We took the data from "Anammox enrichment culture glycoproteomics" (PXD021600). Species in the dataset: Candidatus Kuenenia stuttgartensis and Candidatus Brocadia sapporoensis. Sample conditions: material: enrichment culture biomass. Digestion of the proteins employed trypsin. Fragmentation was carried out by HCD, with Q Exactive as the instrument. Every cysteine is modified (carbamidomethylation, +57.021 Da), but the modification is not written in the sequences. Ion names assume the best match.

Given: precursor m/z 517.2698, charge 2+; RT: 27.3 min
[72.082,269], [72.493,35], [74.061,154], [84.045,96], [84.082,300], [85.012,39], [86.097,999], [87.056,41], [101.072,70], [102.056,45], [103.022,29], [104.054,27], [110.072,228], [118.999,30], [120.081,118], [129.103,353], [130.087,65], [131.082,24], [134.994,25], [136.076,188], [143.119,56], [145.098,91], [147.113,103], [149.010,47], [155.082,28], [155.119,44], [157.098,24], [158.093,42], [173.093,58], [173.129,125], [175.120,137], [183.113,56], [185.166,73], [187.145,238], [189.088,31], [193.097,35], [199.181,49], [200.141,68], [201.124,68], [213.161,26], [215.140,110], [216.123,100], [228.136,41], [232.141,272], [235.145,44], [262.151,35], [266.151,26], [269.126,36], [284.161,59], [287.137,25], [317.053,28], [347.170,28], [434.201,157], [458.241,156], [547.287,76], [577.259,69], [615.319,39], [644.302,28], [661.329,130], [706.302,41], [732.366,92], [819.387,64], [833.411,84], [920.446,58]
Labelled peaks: 175.120 [y1 +R], 232.141 [y2 +G], 347.170 [y3 +D], 434.201 [y4 +S], 547.287 [y5 +I], 661.329 [y6 +N], 732.366 [y7 +A], 833.411 [y8 +T], 920.446 [y9 +S], 201.124 [b2 +LS], 158.093 [y1-17], 644.302 [y6-17], 183.113 [b2-18], 284.161 [b3-18], 173.129 [a2], 269.126 [internal-TAN-18], 287.137 [internal-TAN], 74.061 [immonium T], 86.097 [immonium L/I], 87.056 [immonium N]
Top candidate: LSTANISDGR
Probability correct: 99%
Mods: none
Chemical formula: C41H72N14O17
Calculated mass: 1032.5200 Da
Bond coverage: 9 of 9
Species: Kuenenia stuttgartiensis
Measured neutral mass: 1032.525 Da